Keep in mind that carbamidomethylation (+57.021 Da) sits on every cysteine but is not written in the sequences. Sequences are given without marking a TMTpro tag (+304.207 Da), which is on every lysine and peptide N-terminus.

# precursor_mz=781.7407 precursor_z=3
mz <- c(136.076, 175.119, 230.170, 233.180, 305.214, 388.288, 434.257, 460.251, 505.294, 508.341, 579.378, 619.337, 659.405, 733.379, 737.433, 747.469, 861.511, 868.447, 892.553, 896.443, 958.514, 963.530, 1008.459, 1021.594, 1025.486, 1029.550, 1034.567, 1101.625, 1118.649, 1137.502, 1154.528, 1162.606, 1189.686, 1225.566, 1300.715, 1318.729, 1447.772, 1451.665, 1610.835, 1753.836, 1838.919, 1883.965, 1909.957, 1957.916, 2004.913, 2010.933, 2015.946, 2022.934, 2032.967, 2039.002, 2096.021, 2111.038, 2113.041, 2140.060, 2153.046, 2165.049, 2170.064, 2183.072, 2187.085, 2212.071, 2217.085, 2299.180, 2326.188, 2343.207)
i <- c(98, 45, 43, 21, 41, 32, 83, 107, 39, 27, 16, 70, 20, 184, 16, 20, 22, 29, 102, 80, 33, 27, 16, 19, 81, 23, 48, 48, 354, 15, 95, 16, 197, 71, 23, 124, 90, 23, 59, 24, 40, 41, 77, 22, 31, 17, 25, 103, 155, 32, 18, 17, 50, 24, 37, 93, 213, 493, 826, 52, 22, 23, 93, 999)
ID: EANNYEEAPEKPTSR
Est. probability: 99%
Alternative assignments: n/a
Mods: only the fixed ones | Monoisotopic mass: 2342.1999 Da | Error: +0.1 ppm | Intensity explained: 55% | Protein: Secretogranin-3 (Scg3, P47868) | Protein positions: 207-221 | Stretches of unproven order: P12-S14
Labelled peaks: y1 at 175.119, y4 at 460.251, y5 at 892.553, y6 at 1021.594, y7 at 1118.649, y8 at 1189.686, y9 at 1318.729, y10 at 1447.772, y11 at 1610.835, y13 at 1838.919, y14 at 1909.957, b1 at 434.257, b2 at 505.294, b3 at 619.337, b4 at 733.379, b5 at 896.443, b6 at 1025.486, b7 at 1154.528, b8 at 1225.566, b10 at 1451.665, b11 at 1883.965, y7-NH3 at 1101.625, y9-H2O at 1300.715, b6-NH3 at 1008.459, b7-NH3 at 1137.502, a5 at 868.447, prec at 2343.207, internal-PEK at 659.405, immonium Y at 136.076, intact tag at 305.214

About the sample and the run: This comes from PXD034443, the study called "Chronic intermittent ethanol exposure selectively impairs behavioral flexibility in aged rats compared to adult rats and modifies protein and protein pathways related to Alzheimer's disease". Sampled organism(s): Rattus norvegicus. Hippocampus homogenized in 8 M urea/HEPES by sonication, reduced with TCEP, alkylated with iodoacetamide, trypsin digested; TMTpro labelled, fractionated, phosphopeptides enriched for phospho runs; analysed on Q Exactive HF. Experimental condition: material: hippocampus; time: young adult (8 weeks old at start); tmt mix: ethanol gavage and water gavage rats; fraction: 12. The digesting enzyme was trypsin. The experiment used Q Exactive HF as its mass spectrometer.